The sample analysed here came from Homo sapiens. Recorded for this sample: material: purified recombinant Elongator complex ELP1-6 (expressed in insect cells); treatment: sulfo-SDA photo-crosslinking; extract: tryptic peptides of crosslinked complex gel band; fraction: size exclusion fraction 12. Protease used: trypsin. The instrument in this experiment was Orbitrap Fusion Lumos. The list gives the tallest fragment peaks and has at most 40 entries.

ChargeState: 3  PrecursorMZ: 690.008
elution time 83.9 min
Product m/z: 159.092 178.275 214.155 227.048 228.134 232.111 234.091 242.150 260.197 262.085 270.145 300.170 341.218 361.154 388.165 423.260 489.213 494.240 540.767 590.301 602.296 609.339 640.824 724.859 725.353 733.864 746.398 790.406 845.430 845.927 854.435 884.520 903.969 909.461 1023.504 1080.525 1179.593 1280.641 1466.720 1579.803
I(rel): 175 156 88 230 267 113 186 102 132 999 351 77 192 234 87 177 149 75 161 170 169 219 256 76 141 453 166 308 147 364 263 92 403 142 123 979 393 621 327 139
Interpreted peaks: y2 +LK (260.197) | y3 +Y (423.260) | y4 +W (609.339) | y5 +H (746.398) | y6 +Y (909.461) | y7 +N (1023.504) | y8 +G (1080.525) | y8 2+ (540.767) | y9 +V (1179.593) | y9 2+ (590.301) | y10 +T (1280.641) | y10 2+ (640.824) | y11 +W (1466.720) | y11 2+ (733.864) | y12 +L (1579.803) | y12 2+ (790.406) | y13 2+ +Q (854.435) | y14 2+ +V (903.969) | b2 +TC[Carbamidomethyl] (262.085) | b3 +V (361.154) | b4 +Q (489.213) | b5 +L (602.296) | y11-H2O 2+ (724.859) | y11-NH3 2+ (725.353) | y13-H2O 2+ (845.430) | y13-NH3 2+ (845.927) | a2 (234.091) | internal QL-CO (214.155) | internal VQ (228.134) | internal QL (242.150) | internal LW (300.170) | internal VQL (341.218) | internal C[Carbamidomethyl]VQ (388.165) | immonium W (159.092)
Top hit: TC[Carbamidomethyl]VQLWTVGNYHWYLK
Assignment confidence: very high, 99%
Not ruled out: n/a
Mods: carbamidomethylation on C2; Calculated mass: 2067.0037 Da; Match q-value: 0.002; Protein match: Elongator complex protein 1 (ELP1, O95163); Residues: 318-333; Taxon: Homo sapiens; Neutral mass: 2067.002 Da; Order not shown by the fragments: T1-C2, L15-K16